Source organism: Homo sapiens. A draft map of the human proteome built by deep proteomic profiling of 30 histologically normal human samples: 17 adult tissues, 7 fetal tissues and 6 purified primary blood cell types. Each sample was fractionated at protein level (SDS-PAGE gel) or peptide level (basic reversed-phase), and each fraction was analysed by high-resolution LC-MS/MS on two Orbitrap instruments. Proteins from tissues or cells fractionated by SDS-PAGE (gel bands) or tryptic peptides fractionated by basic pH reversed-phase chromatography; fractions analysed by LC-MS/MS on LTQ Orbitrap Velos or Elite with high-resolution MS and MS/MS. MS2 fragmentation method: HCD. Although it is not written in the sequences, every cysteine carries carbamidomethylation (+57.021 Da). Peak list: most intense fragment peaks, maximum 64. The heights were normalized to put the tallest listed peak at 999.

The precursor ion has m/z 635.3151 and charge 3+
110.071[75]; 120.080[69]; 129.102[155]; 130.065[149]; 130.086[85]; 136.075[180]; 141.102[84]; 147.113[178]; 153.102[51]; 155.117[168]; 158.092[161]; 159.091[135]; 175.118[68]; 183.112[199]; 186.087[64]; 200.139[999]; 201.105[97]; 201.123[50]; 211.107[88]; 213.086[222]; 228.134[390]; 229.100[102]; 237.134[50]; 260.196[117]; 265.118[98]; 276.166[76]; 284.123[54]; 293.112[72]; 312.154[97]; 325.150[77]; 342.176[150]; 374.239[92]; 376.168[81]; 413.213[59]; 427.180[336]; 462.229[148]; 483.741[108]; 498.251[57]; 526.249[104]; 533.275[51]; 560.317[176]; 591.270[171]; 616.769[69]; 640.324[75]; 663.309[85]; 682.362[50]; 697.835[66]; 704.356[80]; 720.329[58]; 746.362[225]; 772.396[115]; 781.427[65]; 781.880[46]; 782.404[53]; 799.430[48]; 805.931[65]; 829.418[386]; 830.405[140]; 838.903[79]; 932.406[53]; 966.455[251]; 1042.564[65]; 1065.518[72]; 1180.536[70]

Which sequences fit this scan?
NLNAPDVDVHGPDWNLK (confidence 0.99)

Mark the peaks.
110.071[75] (immonium H); 120.080[69] (n/a); 129.102[155] (y1-H2O); 130.065[149] (n/a); 130.086[85] (y1-NH3); 136.075[180] (n/a); 141.102[84] (n/a); 147.113[178] (y1); 153.102[51] (n/a); 155.117[168] (n/a); 158.092[161] (internal NA-CO); 159.091[135] (immonium W); 175.118[68] (n/a); 183.112[199] (n/a); 186.087[64] (internal NA); 200.139[999] (a2); 201.105[97] (n/a); 201.123[50] (n/a); 211.107[88] (b2-NH3); 213.086[222] (internal PD); 228.134[390] (b2); 229.100[102] (n/a); 237.134[50] (internal VH); 260.196[117] (y2); 265.118[98] (n/a); 276.166[76] (n/a); 284.123[54] (internal APD); 293.112[72] (n/a); 312.154[97] (internal PDV); 325.150[77] (b3-NH3); 342.176[150] (b3); 374.239[92] (y3); 376.168[81] (n/a); 413.213[59] (b4); 427.180[336] (internal PDVD); 462.229[148] (n/a); 483.741[108] (y8²⁺); 498.251[57] (n/a); 526.249[104] (internal PDVDV); 533.275[51] (y9²⁺); 560.317[176] (y4); 591.270[171] (n/a); 616.769[69] (n/a); 640.324[75] (y11²⁺); 663.309[85] (internal PDVDVH); 682.362[50] (n/a); 697.835[66] (y12²⁺); 704.356[80] (n/a); 720.329[58] (n/a); 746.362[225] (y13²⁺); 772.396[115] (y6); 781.427[65] (n/a); 781.880[46] (y14²⁺); 782.404[53] (n/a); 799.430[48] (n/a); 805.931[65] (n/a); 829.418[386] (y7); 830.405[140] (n/a); 838.903[79] (y15²⁺); 932.406[53] (n/a); 966.455[251] (n/a); 1042.564[65] (n/a); 1065.518[72] (n/a); 1180.536[70] (n/a)

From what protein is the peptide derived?
Neuroblast differentiation-associated protein AHNAK (AHNAK, Q09666), residues 3457 to 3473.

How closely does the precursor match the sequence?
The m/z should be 635.3148 in theory, so the error is +0.5 ppm.

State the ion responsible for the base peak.
The peak at m/z 200.139 is assigned to a2, which represents the first 2 residues (NL), charge 1+, minus CO.